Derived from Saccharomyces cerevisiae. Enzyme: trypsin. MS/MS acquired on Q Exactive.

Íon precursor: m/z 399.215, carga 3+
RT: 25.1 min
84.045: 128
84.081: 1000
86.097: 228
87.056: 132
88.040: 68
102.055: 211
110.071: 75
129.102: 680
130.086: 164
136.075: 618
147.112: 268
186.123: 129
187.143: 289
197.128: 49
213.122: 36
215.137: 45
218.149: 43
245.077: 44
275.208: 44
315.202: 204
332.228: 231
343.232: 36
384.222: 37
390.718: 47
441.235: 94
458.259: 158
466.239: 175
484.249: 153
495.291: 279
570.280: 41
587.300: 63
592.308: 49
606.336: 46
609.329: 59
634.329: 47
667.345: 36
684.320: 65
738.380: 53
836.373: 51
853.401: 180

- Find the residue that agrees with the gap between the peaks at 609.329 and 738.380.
  The residue mass of glutamate (E) is 129.043, which matches the gap of 129.051.

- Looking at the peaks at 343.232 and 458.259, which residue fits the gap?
  Here the gap is 115.027, a match for aspartate (D) with its residue mass of 115.027.

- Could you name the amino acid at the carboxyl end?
  It is lysine (K).

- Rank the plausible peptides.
  1) KTLDENYGKK	confident

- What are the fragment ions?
  84.045 [Imm-E-H2O]; 84.081 [Imm-K-NH3]; 86.097 [Imm-L/I]; 87.056 [Imm-N]; 88.040 [Imm-D]; 102.055 [Imm-E]; 129.102 [y(1)-H2O]; 130.086 [y(1)-NH3]; 136.075 [Imm-Y]; 147.112 [y(1)]; 186.123 [int. GK]; 187.143 [int. TL-CO]; 197.128 [int. TL-H2O]; 213.122 [b(2)-NH3]; 215.137 [int. TL]; 245.077 [int. DE]; 275.208 [y(2)]; 315.202 [y(3)-NH3]; 332.228 [y(3)]; 343.232 [b(3)]; 441.235 [b(4)-NH3]; 458.259 [b(4)]; 495.291 [y(4)]; 570.280 [b(5)-NH3]; 587.300 [b(5)]; 592.308 [y(5)-NH3]; 609.329 [y(5)]; 684.320 [b(6)-NH3]; 738.380 [y(6)]; 836.373 [y(7)-NH3]; 853.401 [y(7)]

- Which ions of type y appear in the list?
  y1, y2, y3, y4, y5, y6 and y7.